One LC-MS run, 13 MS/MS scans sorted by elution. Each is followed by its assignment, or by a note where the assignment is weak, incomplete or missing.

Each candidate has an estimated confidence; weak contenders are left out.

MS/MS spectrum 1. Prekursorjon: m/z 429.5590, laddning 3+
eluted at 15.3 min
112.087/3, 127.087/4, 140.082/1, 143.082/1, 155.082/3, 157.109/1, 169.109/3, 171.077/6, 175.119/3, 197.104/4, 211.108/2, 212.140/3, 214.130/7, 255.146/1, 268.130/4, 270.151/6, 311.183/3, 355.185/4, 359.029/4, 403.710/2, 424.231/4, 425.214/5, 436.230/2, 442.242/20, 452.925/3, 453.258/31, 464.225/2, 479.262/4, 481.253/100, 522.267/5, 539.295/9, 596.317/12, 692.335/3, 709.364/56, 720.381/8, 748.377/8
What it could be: {"RGPP[Oxidation]GPP[Oxidation]GPP[Oxidation]GPR": "70%", "another sequence or form": "30%"}
Fragment matches: 175.119 y1 +R, 442.242 y4 +P[Oxidation]GP, 539.295 y5 +P, 270.151 y5^2+, 596.317 y6 +G, 709.364 y7 +P[Oxidation], 355.185 y7^2+, 403.710 y8^2+ +P, 214.130 b2 +RG, 311.183 b3 +P, 424.231 b4 +P[Oxidation], 481.253 b5 +G, 748.377 b8 +PP[Oxidation]G, 157.109 y1-H2O, 255.146 y2-NH3, 425.214 y4-NH3, 522.267 y5-NH3, 692.335 y7-NH3, 197.104 b2-NH3, 464.225 b5-NH3, 453.258 a5, 720.381 a8, 127.087 internal GP-CO, 143.082 internal P[Oxidation]G-CO, 155.082 internal GP, 171.077 internal P[Oxidation]G, 211.108 internal PP[Oxidation], 268.130 internal GPP[Oxidation], 112.087 R-NH3 immonium

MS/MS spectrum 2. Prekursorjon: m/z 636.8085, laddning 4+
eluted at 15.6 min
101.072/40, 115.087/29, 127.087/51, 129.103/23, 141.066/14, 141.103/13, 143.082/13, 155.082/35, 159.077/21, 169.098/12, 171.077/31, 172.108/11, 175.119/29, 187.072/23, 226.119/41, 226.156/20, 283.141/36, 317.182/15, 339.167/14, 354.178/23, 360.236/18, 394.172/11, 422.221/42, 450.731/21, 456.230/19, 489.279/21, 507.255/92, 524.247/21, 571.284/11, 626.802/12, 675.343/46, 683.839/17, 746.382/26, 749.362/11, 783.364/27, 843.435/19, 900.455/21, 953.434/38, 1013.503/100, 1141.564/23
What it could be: {"GEQGPKGEP[Oxidation]GPAGPQGAP[Oxidation]GPAGEEGKR": "70%", "another sequence or form": "30%"}
Fragment matches: 175.119 y1 +R, 360.236 y3 +GK, 489.279 y4 +E, 675.343 y6 +GE, 746.382 y7 +A, 843.435 y8 +P, 422.221 y8^2+, 900.455 y9 +G, 450.731 y9^2+, 1013.503 y10 +P[Oxidation], 507.255 y10^2+, 1141.564 y12 +GA, 571.284 y12^2+, 683.839 y14^2+ +PQ, 456.230 y14^3+, 187.072 b2 +GE, 783.364 b8, 953.434 b10 +P[Oxidation]G, 172.108 y3-NH3^2+, 626.802 y13-NH3^2+, 159.077 a2, 127.087 internal GP-CO, 141.103 internal PA-CO, 143.082 internal P[Oxidation]G-CO, 155.082 internal GP, 169.098 internal PA, 171.077 internal P[Oxidation]G, 226.119 internal PQ, 226.156 internal PK, 283.141 internal QGP, 339.167 internal P[Oxidation]GPA, 354.178 internal AGPQ, 524.247 internal PQGAP[Oxidation]G, 101.072 Q immonium

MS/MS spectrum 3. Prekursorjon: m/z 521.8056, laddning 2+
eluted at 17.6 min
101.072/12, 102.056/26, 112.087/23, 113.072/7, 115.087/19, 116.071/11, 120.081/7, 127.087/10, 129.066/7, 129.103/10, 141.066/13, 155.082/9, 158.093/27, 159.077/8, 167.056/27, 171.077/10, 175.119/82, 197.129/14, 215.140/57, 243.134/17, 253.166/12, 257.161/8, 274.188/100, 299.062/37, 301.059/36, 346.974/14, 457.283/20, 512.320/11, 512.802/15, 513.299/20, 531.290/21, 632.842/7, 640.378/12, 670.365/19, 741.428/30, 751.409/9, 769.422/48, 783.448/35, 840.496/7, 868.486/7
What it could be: {"ELLRQQ[Deamidated]VR": "98%"}
Calculated mass: 1041.5931 Da
Fragment matches: 175.119 y1 +R, 274.188 y2 +V, 531.290 y4 +QQ[Deamidated], 457.283 y7^2+ +LLR, 243.134 b2 +EL, 512.320 b4 +LR, 640.378 b5 +Q, 769.422 b6 +Q[Deamidated], 868.486 b7 +V, 158.093 y1-NH3, 257.161 y2-NH3, 670.365 y5-NH3, 783.448 y6-NH3, 751.409 b6-H2O, 102.056 a1, 215.140 a2, 741.428 a6, 840.496 a7, 512.802 precursor-H2O^2+, 101.072 Q immonium, 112.087 R-NH3 immonium

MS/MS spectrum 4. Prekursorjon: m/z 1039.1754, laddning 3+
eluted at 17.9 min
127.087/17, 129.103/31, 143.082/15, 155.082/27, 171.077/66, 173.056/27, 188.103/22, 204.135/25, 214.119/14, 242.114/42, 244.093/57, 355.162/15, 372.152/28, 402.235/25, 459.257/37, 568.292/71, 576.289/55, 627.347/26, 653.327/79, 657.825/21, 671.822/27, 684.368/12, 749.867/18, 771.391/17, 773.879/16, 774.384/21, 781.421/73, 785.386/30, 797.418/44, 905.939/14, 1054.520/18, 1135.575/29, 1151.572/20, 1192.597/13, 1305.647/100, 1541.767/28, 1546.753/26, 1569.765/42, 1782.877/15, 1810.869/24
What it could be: {"DGAAGVKGDRGETGAVGAP[Oxidation]GAPGPP[Oxidation]GSP[Oxidation]GPAGPTGK": "20%", "DGAAGVKGDRGETGAVGAP[Oxidation]GAP[Oxidation]GPP[Oxidation]GSPGPAGPTGK": "10%", "DGAAGVKGDRGETGAVGAP[Oxidation]GAP[Oxidation]GPPGSP[Oxidation]GPAGPTGK": "10%", "another sequence or form": "60%"}
The fragments leave the site open.
Fragment matches, assuming the first: 204.135 y2 +GK, 402.235 y4 +PT, 459.257 y5 +G, 627.347 y7 +PA, 684.368 y8 +G, 797.418 y9 +P[Oxidation], 1054.520 y12 +P[Oxidation]GS, 1151.572 y13 +P, 576.289 y13^2+, 1305.647 y15 +PG, 653.327 y15^2+, 1546.753 y18 +P[Oxidation]GA, 773.879 y18^2+, 173.056 b2 +DG, 244.093 b3 +A, 372.152 b5 +AG, 671.822 b15^2+, 749.867 b17^2+ +VG, 1569.765 b18 +A, 785.386 b18^2+, 1810.869 b21 +P[Oxidation]GA, 905.939 b21^2+, 129.103 y1-H2O, 1541.767 a18, 1782.877 a21, 127.087 internal PG-CO, 143.082 internal AA, 155.082 internal PG, 171.077 internal P[Oxidation]G, 242.114 internal GAP[Oxidation], 355.162 internal PP[Oxidation]GS, 774.384 y18^2+ isotope

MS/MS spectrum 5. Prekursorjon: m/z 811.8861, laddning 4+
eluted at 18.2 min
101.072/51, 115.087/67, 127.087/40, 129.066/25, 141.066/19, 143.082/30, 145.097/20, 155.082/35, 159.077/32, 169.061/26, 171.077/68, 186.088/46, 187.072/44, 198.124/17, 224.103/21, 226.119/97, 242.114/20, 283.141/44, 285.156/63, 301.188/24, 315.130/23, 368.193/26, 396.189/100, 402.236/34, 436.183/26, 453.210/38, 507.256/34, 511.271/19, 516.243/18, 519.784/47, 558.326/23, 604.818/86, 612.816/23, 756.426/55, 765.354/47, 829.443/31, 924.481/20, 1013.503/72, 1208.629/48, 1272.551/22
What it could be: unknown

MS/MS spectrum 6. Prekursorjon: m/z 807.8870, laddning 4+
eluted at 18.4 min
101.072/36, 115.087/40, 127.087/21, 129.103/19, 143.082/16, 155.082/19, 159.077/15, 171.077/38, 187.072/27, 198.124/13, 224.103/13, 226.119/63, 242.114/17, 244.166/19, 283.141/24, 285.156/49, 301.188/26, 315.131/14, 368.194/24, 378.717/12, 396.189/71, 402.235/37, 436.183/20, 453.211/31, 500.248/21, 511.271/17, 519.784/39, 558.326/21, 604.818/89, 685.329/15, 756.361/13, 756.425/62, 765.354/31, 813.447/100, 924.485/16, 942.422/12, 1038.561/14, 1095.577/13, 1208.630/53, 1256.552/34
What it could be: {"GEQGEAGQKGDAGAP[Oxidation]GPQGPSGAP[Oxidation]GPQGPTGVTGPK": "30%", "another sequence or form": "70%"}
Fragment matches: 244.166 y2 +PK, 301.188 y3 +G, 402.235 y4 +T, 558.326 y6 +GV, 756.425 y8 +PT, 378.717 y8^2+, 813.447 y9 +G, 1038.561 y11 +PQ, 519.784 y11^2+, 1095.577 y12 +G, 1208.630 y13 +P[Oxidation], 604.818 y13^2+, 187.072 b2 +GE, 315.131 b3 +Q, 942.422 b10, 1256.552 b14, 129.103 y1-H2O, 924.485 y10-NH3, 511.271 y11-NH3^2+, 159.077 a2, 127.087 internal GP-CO, 143.082 internal P[Oxidation]G-CO, 155.082 internal GP, 171.077 internal P[Oxidation]G, 198.124 internal PQ-CO, 226.119 internal PQ, 242.114 internal GAP[Oxidation], 283.141 internal GPQ, 396.189 internal P[Oxidation]GPQ, 453.211 internal P[Oxidation]GPQG, 101.072 Q immonium

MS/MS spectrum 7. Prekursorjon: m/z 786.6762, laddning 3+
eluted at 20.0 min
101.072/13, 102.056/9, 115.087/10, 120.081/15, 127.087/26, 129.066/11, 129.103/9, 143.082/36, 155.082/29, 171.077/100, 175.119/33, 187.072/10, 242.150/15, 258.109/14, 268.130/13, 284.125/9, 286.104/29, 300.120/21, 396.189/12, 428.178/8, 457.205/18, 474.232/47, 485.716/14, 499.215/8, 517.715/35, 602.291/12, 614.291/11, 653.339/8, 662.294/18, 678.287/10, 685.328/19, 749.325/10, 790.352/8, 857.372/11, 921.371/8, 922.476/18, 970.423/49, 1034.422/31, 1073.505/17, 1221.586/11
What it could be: {"AGELGEAGPSGEP[Oxidation]GVP[Oxidation]GDAGM[Oxidation]P[Oxidation]GER": "35%", "another sequence or form": "65%"}
Fragment matches: 175.119 y1 +R, 474.232 y4 +P[Oxidation]GE, 678.287 y6 +GM[Oxidation], 749.325 y7 +A, 921.371 y9 +GD, 1034.422 y10 +P[Oxidation], 517.715 y10^2+, 129.066 b2 +AG, 258.109 b3 +E, 457.205 y4-NH3, 614.291 y6-CH4SO, 685.328 y7-CH4SO, 857.372 y9-CH4SO, 970.423 y10-CH4SO, 485.716 y10-CH4SO^2+, 101.072 a2, 286.104 internal P[Oxidation]GD, 300.120 internal GEP[Oxidation], 102.056 E immonium

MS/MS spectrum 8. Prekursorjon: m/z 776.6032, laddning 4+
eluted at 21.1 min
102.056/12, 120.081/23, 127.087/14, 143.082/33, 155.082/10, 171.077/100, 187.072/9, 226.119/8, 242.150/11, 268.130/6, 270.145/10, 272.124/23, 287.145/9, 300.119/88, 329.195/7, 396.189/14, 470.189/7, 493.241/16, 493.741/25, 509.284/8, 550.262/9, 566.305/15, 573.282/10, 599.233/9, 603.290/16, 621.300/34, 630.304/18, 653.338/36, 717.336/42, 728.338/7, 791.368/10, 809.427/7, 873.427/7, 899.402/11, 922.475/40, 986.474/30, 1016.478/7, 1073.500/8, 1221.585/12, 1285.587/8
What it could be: {"GPP[Oxidation]GPAGAP[Oxidation]GPQGFQGNP[Oxidation]GEP[Oxidation]GEP[Oxidation]GVSGP[Oxidation]MGPR": "30%", "another sequence or form": "70%"}
Fragment matches: 329.195 y3 +GPR, 573.282 y5 +P[Oxidation]M, 287.145 y5^2+, 630.304 y6 +G, 717.336 y7 +S, 873.427 y9 +GV, 986.474 y10 +P[Oxidation], 493.741 y10^2+, 1285.587 y13 +P[Oxidation]GE, 155.082 b2 +GP, 268.130 b3 +P[Oxidation], 493.241 b6 +GPA, 550.262 b7 +G, 621.300 b8 +A, 791.368 b10 +P[Oxidation]G, 1016.478 b12 +PQ, 1073.500 b13 +G, 603.290 b8-H2O, 127.087 a2, 143.082 internal P[Oxidation]G-CO, 171.077 internal P[Oxidation]G, 187.072 internal GE, 226.119 internal PQ, 270.145 internal P[Oxidation]GV, 300.119 internal P[Oxidation]GE, 396.189 internal P[Oxidation]GPQ, 470.189 internal P[Oxidation]GEP[Oxidation]G, 599.233 internal P[Oxidation]GEP[Oxidation]GE, 102.056 E immonium, 120.081 F immonium

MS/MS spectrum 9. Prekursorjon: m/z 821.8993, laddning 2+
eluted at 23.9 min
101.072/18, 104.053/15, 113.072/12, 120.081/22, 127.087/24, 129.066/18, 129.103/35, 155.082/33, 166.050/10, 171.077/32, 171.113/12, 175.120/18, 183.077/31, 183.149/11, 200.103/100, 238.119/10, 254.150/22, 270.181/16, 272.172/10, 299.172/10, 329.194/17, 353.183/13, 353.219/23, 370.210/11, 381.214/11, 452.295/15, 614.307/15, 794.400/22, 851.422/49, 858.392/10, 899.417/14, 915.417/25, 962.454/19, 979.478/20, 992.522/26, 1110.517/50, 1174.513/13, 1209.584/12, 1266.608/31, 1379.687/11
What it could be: {"AQLGVMQGPM[Oxidation]GPMGPR": "50%", "AQLGVMQGP[Oxidation]MGPMGPR": "45%"}
The fragments leave the site open.
Fragment matches, assuming the first: 175.120 y1 +R, 272.172 y2 +P, 329.194 y3 +G, 614.307 y6 +GPM, 858.392 y8 +PM[Oxidation], 915.417 y9 +G, 1174.513 y11 +MQ, 200.103 b2 +AQ, 370.210 b4 +LG, 794.400 y8-CH4SO, 851.422 y9-CH4SO, 979.478 y10-CH4SO, 1110.517 y11-CH4SO, 1209.584 y12-CH4SO, 1266.608 y13-CH4SO, 1379.687 y14-CH4SO, 183.077 b2-NH3, 353.183 b4-NH3, 270.181 internal LGV, 299.172 internal QLG, 101.072 Q immonium, 104.053 M immonium

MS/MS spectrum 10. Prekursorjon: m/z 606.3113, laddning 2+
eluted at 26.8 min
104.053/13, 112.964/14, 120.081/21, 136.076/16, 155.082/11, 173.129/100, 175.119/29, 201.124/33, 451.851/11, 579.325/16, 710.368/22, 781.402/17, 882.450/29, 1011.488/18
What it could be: {"SLETAMSFVAR": "99%"}
Calculated mass: 1210.6016 Da
Fragment matches: 175.119 y1 +R, 579.325 y5, 710.368 y6 +M, 781.402 y7 +A, 882.450 y8 +T, 1011.488 y9 +E, 201.124 b2 +SL, 173.129 a2, 104.053 M immonium, 120.081 F immonium

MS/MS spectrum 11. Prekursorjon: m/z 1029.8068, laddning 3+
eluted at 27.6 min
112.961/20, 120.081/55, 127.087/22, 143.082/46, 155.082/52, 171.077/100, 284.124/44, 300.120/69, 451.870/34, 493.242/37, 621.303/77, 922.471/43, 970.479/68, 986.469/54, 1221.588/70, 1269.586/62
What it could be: {"GPPGP[Oxidation]AGAP[Oxidation]GPQGFQGNP[Oxidation]GEP[Oxidation]GEPGVSGPM[Oxidation]GPR": "10%", "GPPGP[Oxidation]AGAP[Oxidation]GP[Oxidation]QGFQGNPGEP[Oxidation]GEP[Oxidation]GVSGPMGPR": "10%", "GPP[Oxidation]GPAGAP[Oxidation]GP[Oxidation]QGFQGNPGEP[Oxidation]GEPGVSGPM[Oxidation]GPR": "10%", "another sequence or form": "70%"}
The fragments leave the site open.
Fragment matches, assuming the first: 970.479 y10, 1269.586 y13 +P[Oxidation]GE, 155.082 b2 +GP, 493.242 b6, 621.303 b8 +GA, 127.087 a2, 143.082 internal GP[Oxidation]-CO, 171.077 internal GP[Oxidation], 284.124 internal GEP, 300.120 internal P[Oxidation]GE, 120.081 F immonium

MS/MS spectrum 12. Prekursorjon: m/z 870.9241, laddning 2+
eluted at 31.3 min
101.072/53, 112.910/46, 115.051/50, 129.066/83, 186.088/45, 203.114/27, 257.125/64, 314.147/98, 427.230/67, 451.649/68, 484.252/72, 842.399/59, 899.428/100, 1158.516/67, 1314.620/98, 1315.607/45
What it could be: {"GGAQLGVMQGPMGPMGPR": "90%"}
Calculated mass: 1739.8270 Da
Fragment matches: 842.399 y8, 1158.516 y11 +MQG, 1314.620 y13 +GV, 115.051 b2 +GG, 186.088 b3 +A, 314.147 b4 +Q, 427.230 b5 +L, 484.252 b6 +G, 899.428 b10, 129.066 internal GA, 257.125 internal GAQ, 101.072 Q immonium

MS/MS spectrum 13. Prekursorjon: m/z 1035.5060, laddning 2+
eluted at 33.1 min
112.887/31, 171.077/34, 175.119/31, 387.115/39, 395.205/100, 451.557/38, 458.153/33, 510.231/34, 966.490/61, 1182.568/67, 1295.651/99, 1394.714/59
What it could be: {"SDSDASLVITDLTLEDYGR": "90%"}
Calculated mass: 2068.9801 Da
Fragment matches: 175.119 y1 +R, 395.205 y3 +YG, 510.231 y4 +D, 966.490 y8, 1182.568 y10 +TD, 1295.651 y11 +I, 1394.714 y12 +V, 387.115 b4-H2O, 458.153 b5-H2O

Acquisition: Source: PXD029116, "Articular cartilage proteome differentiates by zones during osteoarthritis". Origin (species): Homo sapiens. Recorded for this sample: material: articular cartilage; extract: deep zone. Peptides were produced with trypsin as the protease. The spectra were recorded on Q Exactive.